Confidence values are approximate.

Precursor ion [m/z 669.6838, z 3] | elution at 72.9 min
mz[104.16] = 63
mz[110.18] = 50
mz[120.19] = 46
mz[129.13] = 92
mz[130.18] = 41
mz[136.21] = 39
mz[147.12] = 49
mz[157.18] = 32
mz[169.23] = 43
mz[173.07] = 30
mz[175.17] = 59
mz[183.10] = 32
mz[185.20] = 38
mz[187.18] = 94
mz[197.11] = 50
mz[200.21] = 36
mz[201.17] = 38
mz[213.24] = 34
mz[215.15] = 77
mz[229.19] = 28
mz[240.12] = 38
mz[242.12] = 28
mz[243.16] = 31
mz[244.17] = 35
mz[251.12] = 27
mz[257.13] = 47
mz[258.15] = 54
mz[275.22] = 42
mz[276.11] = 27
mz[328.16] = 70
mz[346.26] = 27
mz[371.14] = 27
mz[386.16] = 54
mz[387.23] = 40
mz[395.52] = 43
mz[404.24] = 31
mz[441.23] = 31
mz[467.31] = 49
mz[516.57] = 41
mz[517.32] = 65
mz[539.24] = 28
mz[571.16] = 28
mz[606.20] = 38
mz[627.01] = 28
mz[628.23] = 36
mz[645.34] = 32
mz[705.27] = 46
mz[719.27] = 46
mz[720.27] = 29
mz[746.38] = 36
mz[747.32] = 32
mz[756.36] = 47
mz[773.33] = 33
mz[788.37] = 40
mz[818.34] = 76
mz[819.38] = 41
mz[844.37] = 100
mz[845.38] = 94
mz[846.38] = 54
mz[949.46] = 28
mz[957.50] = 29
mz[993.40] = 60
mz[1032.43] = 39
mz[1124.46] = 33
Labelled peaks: y1 = 147.12; y2 = 275.22; y3 = 404.24; y4 = 517.32; y5 = 645.34; y7 = 844.37; y8 = 957.50; b2 = 197.11; b7 = 705.27; b8 = 818.34; b9 = 949.46; y2-H2O = 257.13; b5-H2O++ = 251.12; y6 or y14++ = 773.33; immonium M = 104.16; immonium H = 110.18; b8 iso1 = 819.38
Best match: VPQHGDALMTIAQQLEQK - 99%
Modified residues: none; Elemental formula: C86H143N25O28S; Calculated monoisotopic mass: 2006.0255 Da; Mass error: +2.0 ppm; Intensity explained: 29%; Precursor neutral mass: 2006.030 Da; Order not shown by the fragments: V1-P2, Q3-A7, A12-Q13

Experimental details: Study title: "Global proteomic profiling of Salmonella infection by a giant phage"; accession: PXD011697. Taxon: Salmonella phage SPN3US. Recorded for this sample: material: cells; medium: M9CA medium with glucose. Protease for the digest: trypsin. Which instrument? Orbitrap Fusion Lumos. The fragment scans are low resolution (about ±0.5 m/z).